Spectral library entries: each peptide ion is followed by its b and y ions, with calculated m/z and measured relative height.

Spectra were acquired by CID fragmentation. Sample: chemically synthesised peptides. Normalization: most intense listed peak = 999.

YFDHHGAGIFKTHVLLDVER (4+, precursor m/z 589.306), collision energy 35
682.03 (999) [y18+++],
575.29 (785) [b15+++],
631.34 (652) [y5],
537.60 (632) [b14+++],
744.43 (571) [y6],
643.69 (510) [y17+++],
518.26 (459) [y4],
731.05 (418) [y19+++],
678.89 (398) [y11++],
499.73 (367) [b9++],
612.99 (316) [b16+++],
651.33 (285) [b17+++],
763.94 (265) [y13++],
828.34 (224) [b7],
403.23 (214) [y3],
552.31 (214) [y15+++],
756.36 (214) [b13++],
533.31 (194) [y14+++],
805.90 (194) [b14++],
490.78 (163) [y8++],
598.00 (143) [y16+++],
843.49 (143) [y7],
504.58 (133) [b13+++],
896.50 (133) [y16++],
799.46 (122) [y14++],
414.67 (112) [b7++],
426.17 (112) [b3],
443.19 (112) [b8++],
605.35 (112) [y10++],
727.37 (112) [b19+++],
541.30 (102) [y9++],
573.26 (102) [b10++],
311.14 (82) [b2],
563.22 (71) [b4],
700.28 (71) [b5],
862.44 (71) [b15++],
403.90 (61) [y10+++],
509.63 (61) [y13+++],
735.43 (61) [y12++],
998.45 (61) [b9],
253.11 (51) [b6+++],
379.16 (51) [b6++],
422.25 (51) [y7++],
684.35 (51) [b18+++],
757.31 (51) [b6],
885.36 (51) [b8],
350.65 (41) [b5++],
637.31 (41) [b11++],
372.72 (31) [y6++],
687.83 (31) [b12++],
976.49 (31) [b17++],
175.12 (20) [y1],
276.79 (20) [b7+++],
304.16 (20) [y2],
327.52 (20) [y8+++],
452.93 (20) [y11+++],
918.98 (20) [b16++],
980.55 (20) [y8],
1081.60 (20) [y9],
1145.52 (20) [b10],
1026.03 (10) [b18++]

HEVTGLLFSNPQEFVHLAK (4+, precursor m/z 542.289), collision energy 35
708.87 (999) [y12++],
510.61 (400) [y13+++],
637.33 (400) [b6],
635.33 (330) [y11++],
765.41 (330) [y13++],
472.91 (250) [y12+++],
375.71 (150) [b7++],
750.41 (140) [b7],
524.25 (130) [b5],
449.25 (90) [b8++],
319.17 (60) [b6++],
591.82 (60) [y10++],
534.80 (40) [y9++],
467.22 (30) [b4],
492.76 (30) [b9++]

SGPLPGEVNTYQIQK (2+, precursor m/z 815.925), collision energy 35
1276.65 (999) [y11],
638.31 (529) [b7],
638.83 (450) [y11++],
743.90 (210) [y13++],
894.47 (140) [y7],
993.54 (120) [y8],
355.20 (110) [b4],
737.38 (70) [b8],
1179.60 (70) [y10],
516.31 (60) [y4],
242.11 (50) [b3],
679.38 (50) [y5],
388.26 (40) [y3],
1115.54 (40) [b11],
1356.68 (40) [b13],
772.41 (30) [y14++],
780.43 (30) [y6],
1122.58 (30) [y9],
1243.60 (30) [b12],
1484.74 (30) [b14],
452.25 (20) [b5],
275.17 (10) [y2],
851.43 (10) [b9],
952.47 (10) [b10]

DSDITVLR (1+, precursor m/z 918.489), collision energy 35
601.40 (999) [y5],
803.46 (879) [y7],
716.43 (60) [y6],
488.32 (40) [y4],
318.09 (20) [b3],
532.22 (20) [b5],
631.29 (20) [b6],
387.27 (10) [y3]

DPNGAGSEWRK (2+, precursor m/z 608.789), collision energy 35
551.28 (999) [y10++],
502.75 (60) [y9++],
762.39 (40) [y6],
489.29 (30) [y3],
890.45 (30) [y8],
455.19 (20) [b5],
445.73 (10) [y8++],
535.74 (10) [b10++]

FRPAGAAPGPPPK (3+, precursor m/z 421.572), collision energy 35
296.68 (999) [y6++],
336.18 (939) [b7++],
592.35 (539) [y6],
671.36 (420) [b7],
600.33 (110) [b6],
413.22 (90) [b9++],
332.19 (70) [y7++],
384.71 (50) [b8++],
438.27 (50) [y4],
300.67 (40) [b6++],
495.29 (30) [y5],
510.27 (10) [b11++]

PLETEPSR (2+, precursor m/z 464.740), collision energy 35
488.25 (999) [y4],
831.42 (769) [y7],
359.20 (470) [y3],
718.34 (450) [y6],
441.23 (440) [b4],
589.29 (190) [y5],
211.14 (160) [b2],
570.28 (160) [b5],
359.67 (120) [y6++],
175.12 (110) [y1],
244.63 (100) [y4++],
340.19 (80) [b3],
416.21 (60) [y7++],
754.36 (50) [b7],
262.15 (30) [y2],
667.33 (30) [b6],
295.15 (10) [y5++]

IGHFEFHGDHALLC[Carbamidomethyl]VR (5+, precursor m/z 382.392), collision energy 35
455.24 (999) [b4],
434.22 (672) [y3],
274.19 (654) [y2],
624.78 (599) [b11++],
416.86 (563) [b11+++],
492.26 (472) [y8++],
681.32 (327) [b12++],
547.30 (272) [y4],
589.26 (236) [b10++],
442.22 (200) [y11+++],
393.18 (182) [b10+++],
545.59 (127) [b14+++],
175.12 (91) [y1],
534.26 (91) [y13+++],
366.18 (73) [b6++],
217.61 (54) [y3++],
290.17 (54) [y7+++],
520.73 (54) [b9++],
308.17 (36) [b3],
737.86 (36) [b13++],
584.28 (18) [b5]